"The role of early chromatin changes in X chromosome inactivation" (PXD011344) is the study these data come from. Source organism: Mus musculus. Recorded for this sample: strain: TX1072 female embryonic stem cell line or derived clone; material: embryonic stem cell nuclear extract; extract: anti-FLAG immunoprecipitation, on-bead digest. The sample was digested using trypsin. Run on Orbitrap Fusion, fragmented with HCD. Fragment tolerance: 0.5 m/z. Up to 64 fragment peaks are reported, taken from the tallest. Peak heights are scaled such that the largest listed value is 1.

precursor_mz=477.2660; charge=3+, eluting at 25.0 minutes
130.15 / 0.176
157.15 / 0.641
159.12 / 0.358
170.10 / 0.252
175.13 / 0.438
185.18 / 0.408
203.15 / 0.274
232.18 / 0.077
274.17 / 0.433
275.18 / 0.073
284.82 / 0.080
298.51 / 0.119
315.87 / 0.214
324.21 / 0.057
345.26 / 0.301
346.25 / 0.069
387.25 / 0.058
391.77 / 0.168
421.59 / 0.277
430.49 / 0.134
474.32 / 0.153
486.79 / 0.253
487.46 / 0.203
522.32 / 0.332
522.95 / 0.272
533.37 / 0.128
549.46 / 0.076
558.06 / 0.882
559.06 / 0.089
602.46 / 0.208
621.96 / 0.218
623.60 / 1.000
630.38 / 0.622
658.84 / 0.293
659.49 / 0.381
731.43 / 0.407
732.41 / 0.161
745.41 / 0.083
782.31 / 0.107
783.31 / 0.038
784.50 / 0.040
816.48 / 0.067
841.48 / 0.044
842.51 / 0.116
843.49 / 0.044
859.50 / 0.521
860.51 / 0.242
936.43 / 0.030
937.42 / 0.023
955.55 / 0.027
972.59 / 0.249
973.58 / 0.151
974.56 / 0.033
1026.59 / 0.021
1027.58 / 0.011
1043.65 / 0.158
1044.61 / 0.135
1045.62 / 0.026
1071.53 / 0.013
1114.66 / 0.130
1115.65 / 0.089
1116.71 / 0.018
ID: LAMAALQEKEAVR - almost certain
Molecular formula: C61H108N18O19S | Share of listed intensity explained: 62% | Bond coverage: 12 of 12 | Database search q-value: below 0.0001 | Protein match: TRIO and F-actin-binding protein (Triobp, Q99KW3) | Position in protein: 1997-2009 | Order not shown by the fragments: none
Identified fragments:
157.15  a2 or y1-H2O
175.13  y1
185.18  b2
274.17  y2
345.26  y3
387.25  b4
430.49  y7++
474.32  y4
486.79  y8++
522.32  y9++
558.06  y10++
602.46  y5
623.60  y11++
658.84  y12++
731.43  y6
732.41  y6 isotope
841.48  y7-H2O
842.51  y7-NH3
843.49  y7-NH3 isotope
859.50  y7
860.51  y7 isotope
955.55  y8-NH3
972.59  y8
973.58  y8 isotope
1026.59  y9-NH3
1027.58  y9-NH3 isotope
1043.65  y9
1114.66  y10
1115.65  y10 isotope